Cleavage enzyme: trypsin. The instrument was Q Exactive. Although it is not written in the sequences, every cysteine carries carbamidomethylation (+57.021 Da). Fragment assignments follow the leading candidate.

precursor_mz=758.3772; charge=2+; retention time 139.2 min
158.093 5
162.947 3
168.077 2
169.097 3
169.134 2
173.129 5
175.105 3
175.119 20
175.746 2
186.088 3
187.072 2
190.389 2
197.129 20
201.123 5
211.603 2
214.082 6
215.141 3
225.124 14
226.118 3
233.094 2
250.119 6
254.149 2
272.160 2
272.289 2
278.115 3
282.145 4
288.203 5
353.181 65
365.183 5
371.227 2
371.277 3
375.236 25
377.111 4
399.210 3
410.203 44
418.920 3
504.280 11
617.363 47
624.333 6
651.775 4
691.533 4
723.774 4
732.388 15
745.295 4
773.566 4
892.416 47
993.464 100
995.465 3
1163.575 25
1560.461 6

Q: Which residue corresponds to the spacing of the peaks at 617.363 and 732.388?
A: The gap equals 115.025 and corresponds to aspartate (D), which has a residue mass of 115.027.

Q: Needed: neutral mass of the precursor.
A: (m/z − 1.00728) × 2 = 1514.740 Da.

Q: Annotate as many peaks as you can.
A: y1-NH3 at 158.093; internal-SL-CO at 173.129; y1 at 175.119; internal-QG at 186.088; a2 at 197.129; internal-SL at 201.123; internal-LT at 215.141; b2 at 225.124; internal-GLT-H2O at 254.149; internal-GLT at 272.160; y2 at 288.203; b3 at 353.181; y3 at 375.236; internal-TCD at 377.111; b4 at 410.203; y4 at 504.280; y5 at 617.363; b6 at 624.333; y6 at 732.388; y7 at 892.416; y8 at 993.464; y10 at 1163.575

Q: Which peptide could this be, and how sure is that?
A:
  [-17.0265]-QIQGLTCDLESLR [99%]

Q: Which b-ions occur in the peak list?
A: b2, b3, b4 and b6.

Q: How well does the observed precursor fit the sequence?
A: The theoretical value, m/z 758.3772, yields a relative error of 0.0 ppm.

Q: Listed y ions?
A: y1, y2, y3, y4, y5, y6, y7, y8 and y10.